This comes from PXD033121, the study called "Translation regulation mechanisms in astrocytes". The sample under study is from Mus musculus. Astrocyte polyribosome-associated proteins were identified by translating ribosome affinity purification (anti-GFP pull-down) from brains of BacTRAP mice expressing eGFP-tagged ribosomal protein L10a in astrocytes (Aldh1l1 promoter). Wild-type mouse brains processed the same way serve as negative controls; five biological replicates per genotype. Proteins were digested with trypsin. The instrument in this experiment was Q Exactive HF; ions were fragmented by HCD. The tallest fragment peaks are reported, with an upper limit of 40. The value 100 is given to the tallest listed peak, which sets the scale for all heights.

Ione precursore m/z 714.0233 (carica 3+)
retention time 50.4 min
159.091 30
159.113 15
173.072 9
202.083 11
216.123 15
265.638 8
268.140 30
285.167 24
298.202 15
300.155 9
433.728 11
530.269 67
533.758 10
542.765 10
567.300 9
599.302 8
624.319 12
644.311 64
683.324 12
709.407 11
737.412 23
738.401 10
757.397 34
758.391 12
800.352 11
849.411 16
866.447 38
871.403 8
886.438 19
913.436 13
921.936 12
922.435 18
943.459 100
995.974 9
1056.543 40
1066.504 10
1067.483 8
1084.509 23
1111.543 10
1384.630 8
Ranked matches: {"QRPGQGLEW[+31.9898]IGEINPSNGR": "highly likely, 90%"}
Mods: dioxidation on W9 | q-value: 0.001 | Precursor neutral mass: 2139.048 Da
Identified fragments: 159.091 -> immonium W; 202.083 -> internal-SN; 265.638 -> y5++; 268.140 -> b2-NH3; 285.167 -> b2; 300.155 -> internal-GLE; 433.728 -> b8++; 530.269 -> y5; 533.758 -> b9-H2O++; 542.765 -> b9++; 567.300 -> b5; 599.302 -> b10++; 624.319 -> b6; 644.311 -> y6; 683.324 -> b12-H2O++; 709.407 -> a7; 737.412 -> b7; 757.397 -> y7; 866.447 -> b8; 871.403 -> y16-NH3++; 886.438 -> y8; 943.459 -> y9; 1056.543 -> y10; 1066.504 -> b9-H2O; 1067.483 -> b9-NH3; 1084.509 -> b9